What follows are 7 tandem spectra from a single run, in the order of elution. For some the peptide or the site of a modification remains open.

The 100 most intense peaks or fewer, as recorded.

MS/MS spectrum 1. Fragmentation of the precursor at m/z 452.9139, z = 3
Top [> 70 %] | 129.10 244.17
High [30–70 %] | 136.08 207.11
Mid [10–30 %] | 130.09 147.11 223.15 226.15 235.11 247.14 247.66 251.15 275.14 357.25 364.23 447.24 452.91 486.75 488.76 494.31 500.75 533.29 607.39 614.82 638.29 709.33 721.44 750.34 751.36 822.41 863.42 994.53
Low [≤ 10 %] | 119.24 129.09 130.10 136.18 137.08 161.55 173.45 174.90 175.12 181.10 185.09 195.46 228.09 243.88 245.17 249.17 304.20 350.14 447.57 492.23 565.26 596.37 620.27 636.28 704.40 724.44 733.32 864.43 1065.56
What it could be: {"KYAS(fo)SANLHLPK": "45%", "KYASS(fo)ANLHLPK": "45%"}
Localization is not certain.
Marked peaks (best match): y1 at 147.11 | y2 at 244.17 | y3 at 357.25 | y4 at 494.31 | y4++ at 247.66 | y5 at 607.39 | y5++ at 304.20 | y6 at 721.44 | y9 at 994.53 | y10 at 1065.56 | y10++ at 533.29 | y11++ at 614.82 | b5 at 565.26 | b7 at 750.34 | b8 at 863.42 | b9++ at 500.75 | y1-H2O at 129.10 | y1-NH3 at 130.09 | y2-H2O at 226.15 | y6-NH3 at 704.40 | y9-H2O++ at 488.76 | b2-NH3 at 275.14 | b7-NH3 at 733.32 | b9-NH3++ at 492.23 | precursor-NH3+++ at 447.24 | precursor+++ at 452.91 | int YA-CO at 207.11 | int LH-CO at 223.15 | int YA at 235.11 | int LH at 251.15 | int YAS(fo) at 350.14 | int LHL at 364.23 | immonium Y at 136.08 | y1-H2O iso1 at 130.10 | immonium Y iso1 at 137.08 | y2 iso1 at 245.17 | precursor-NH3+++ iso1 at 447.57 | b8 iso1 at 864.43

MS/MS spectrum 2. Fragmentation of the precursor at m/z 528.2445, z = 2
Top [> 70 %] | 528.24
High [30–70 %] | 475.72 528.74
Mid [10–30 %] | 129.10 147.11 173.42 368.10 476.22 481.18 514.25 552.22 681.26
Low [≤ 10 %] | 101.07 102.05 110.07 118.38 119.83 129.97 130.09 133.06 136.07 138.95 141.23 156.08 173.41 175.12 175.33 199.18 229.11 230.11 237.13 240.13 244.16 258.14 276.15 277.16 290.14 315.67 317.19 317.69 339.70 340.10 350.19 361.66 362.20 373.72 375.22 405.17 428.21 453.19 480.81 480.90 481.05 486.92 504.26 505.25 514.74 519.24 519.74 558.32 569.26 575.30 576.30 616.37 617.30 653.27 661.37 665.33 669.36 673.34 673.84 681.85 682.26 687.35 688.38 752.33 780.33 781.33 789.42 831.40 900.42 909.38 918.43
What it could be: {"S(-h2o)HC(cm)IAEVEK": "85%", "none of these": "15%"}
Marked peaks: y1 at 147.11 | y2 at 276.15 | y3 at 375.22 | y4 at 504.26 | y5 at 575.30 | y6 at 688.38 | b3 at 368.10 | b4 at 481.18 | b5 at 552.22 | b6 at 681.26 | b7 at 780.33 | b8 at 909.38 | y1-H2O at 129.10 | y1-NH3 at 130.09 | y2-H2O at 258.14 | y7-H2O at 831.40 | a3 at 340.10 | a4 at 453.19 | a7 at 752.33 | precursor-H2O++ at 519.24 | precursor++ at 528.24 | int EV at 229.11 | immonium E at 102.05 | immonium H at 110.07 | y2 iso1 at 277.16 | precursor-H2O++ iso1 at 519.74 | precursor++ iso1 at 528.74 | y5 iso1 at 576.30 | b6 iso1 at 682.26

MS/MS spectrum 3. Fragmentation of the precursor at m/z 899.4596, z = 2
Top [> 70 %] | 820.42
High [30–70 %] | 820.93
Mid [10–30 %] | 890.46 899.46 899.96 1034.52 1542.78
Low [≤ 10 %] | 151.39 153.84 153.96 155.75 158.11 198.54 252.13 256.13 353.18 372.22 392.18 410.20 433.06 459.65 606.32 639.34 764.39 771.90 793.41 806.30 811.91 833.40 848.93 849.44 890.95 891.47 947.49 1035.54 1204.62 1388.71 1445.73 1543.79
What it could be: {"TGPPGPSGISGPPGPP(ox)GPAGK": "65%", "none of these": "35%"}
Marked peaks: y4 at 372.22 | y7 at 639.34 | y9 at 793.41 | y10 at 890.46 | y11 at 947.49 | y12 at 1034.52 | y14 at 1204.62 | y16 at 1388.71 | y17 at 1445.73 | y18 at 1542.78 | y18++ at 771.90 | y19++ at 820.42 | y20++ at 848.93 | b3 at 256.13 | b4 at 353.18 | b5 at 410.20 | b9 at 764.39 | y19-NH3++ at 811.91 | b5-H2O at 392.18 | b10-H2O at 833.40 | precursor++ at 899.46 | int GPP at 252.13 | y19++ iso1 at 820.93 | precursor++ iso1 at 899.96 | y18 iso1 at 1543.79

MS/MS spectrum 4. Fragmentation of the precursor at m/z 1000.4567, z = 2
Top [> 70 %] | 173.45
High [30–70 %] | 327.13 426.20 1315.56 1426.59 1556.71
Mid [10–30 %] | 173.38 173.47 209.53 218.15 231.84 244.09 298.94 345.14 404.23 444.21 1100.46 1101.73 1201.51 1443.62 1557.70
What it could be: {"DQTVIQNTD(-h2o)GNNNEAWAK": "55%", "DQTVIQNTDGNNNE(-h2o)AWAK": "30%", "none of these": "15%"}
Localization is not certain.
Marked peaks (best match): y2 at 218.15 | y3 at 404.23 | y10 at 1100.46 | y11 at 1201.51 | y12 at 1315.56 | y13 at 1443.62 | y14 at 1556.71 | b2 at 244.09 | b3 at 345.14 | b4 at 444.21 | y13-NH3 at 1426.59 | b3-H2O at 327.13 | b4-H2O at 426.20

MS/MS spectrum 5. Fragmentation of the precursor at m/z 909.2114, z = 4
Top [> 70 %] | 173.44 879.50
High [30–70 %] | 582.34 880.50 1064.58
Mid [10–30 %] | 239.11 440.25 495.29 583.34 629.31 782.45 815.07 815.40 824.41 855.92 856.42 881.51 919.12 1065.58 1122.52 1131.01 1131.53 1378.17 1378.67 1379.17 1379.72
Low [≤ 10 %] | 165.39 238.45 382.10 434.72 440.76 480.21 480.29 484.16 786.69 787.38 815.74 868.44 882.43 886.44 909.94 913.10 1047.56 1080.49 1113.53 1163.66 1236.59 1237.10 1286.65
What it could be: {"HTFSGVASVESSSGEAFHVGK(cm)TPIVGQPSIPGGPVR": "30%", "none of these": "70%"}
Marked peaks: y6 at 582.34 | y8 at 782.45 | y9 at 879.50 | y9++ at 440.25 | y11 at 1064.58 | y12 at 1163.66 | b2 at 239.11 | b6 at 629.31 | b8 at 787.38 | b9 at 886.44 | b21++ at 1080.49 | b22++ at 1131.01 | b23+++ at 786.69 | b24+++ at 824.41 | b27++ at 1378.17 | b27+++ at 919.12 | y10-H2O++ at 495.29 | y11-NH3 at 1047.56 | b9-H2O at 868.44 | b9-H2O++ at 434.72 | b22-NH3++ at 1122.52 | y9++ iso1 at 440.76 | y6 iso1 at 583.34 | y9 iso1 at 880.50 | y9 iso2 at 881.51 | y11 iso1 at 1065.58 | b27++ iso1 at 1378.67 | b27++ iso2 at 1379.17

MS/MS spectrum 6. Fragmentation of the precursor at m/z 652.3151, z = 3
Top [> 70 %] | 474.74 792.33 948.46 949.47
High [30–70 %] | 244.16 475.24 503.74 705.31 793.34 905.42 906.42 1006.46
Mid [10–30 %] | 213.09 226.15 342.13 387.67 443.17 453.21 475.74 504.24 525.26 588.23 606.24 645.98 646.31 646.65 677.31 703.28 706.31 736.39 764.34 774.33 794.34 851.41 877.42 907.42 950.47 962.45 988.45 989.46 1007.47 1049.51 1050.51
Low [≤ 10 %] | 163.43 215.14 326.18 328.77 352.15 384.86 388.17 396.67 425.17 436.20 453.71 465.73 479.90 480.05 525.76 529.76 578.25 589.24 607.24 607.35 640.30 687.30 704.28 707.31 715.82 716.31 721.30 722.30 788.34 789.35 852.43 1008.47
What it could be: unknown

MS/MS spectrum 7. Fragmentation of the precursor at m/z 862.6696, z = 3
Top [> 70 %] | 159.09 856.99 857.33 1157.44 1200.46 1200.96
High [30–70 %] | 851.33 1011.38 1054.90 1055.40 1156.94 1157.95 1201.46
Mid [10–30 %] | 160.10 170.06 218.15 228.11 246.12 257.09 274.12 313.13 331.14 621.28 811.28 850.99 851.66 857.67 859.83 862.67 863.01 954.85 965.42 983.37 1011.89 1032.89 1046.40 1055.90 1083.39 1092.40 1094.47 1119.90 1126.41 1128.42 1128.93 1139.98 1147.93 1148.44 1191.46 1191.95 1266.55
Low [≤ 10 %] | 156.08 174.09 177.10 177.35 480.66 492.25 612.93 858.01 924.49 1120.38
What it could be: {"WSGFSGGAIEC(cm)ETAENTEEC(cm)IAK with a calcium ion in place of two protons (+37.947 Da); the site is not settled": "90%"}
Marked peaks: y2 at 218.15 | y4 at 492.25 | y5 at 621.28 | y8 at 965.42 | y9 at 1094.47 | y11 at 1266.55 | y18++ at 1011.38 | y19++ at 1054.90 | y20++ at 1128.42 | y21++ at 1156.94 | y22++ at 1200.46 | b2 at 274.12 | b3 at 331.14 | y21-H2O++ at 1147.93 | y22-H2O++ at 1191.46 | b3-H2O at 313.13 | a2 at 246.12 | precursor-NH3+++ at 856.99 | precursor+++ at 862.67 | immonium W at 159.09 | immonium W iso1 at 160.10 | precursor-NH3+++ iso1 at 857.33 | precursor-NH3+++ iso2 at 857.67 | precursor+++ iso1 at 863.01 | y18++ iso1 at 1011.89 | y19++ iso1 at 1055.40 | y19++ iso2 at 1055.90 | y20++ iso1 at 1128.93 | y21++ iso1 at 1157.44 | y21++ iso2 at 1157.95 | y22-H2O++ iso1 at 1191.95 | y22++ iso1 at 1200.96 | y22++ iso2 at 1201.46

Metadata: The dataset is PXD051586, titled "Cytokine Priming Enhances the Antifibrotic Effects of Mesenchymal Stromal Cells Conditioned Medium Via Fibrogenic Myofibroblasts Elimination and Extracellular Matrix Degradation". The sample originates from Homo sapiens. Experimental condition: strain: adipose-derived mesenchymal stromal cells; material: conditioned medium; treatment: none (resting); extract: proteins retained on 3 kDa filter. Digestion: trypsin. MS used: Orbitrap Fusion.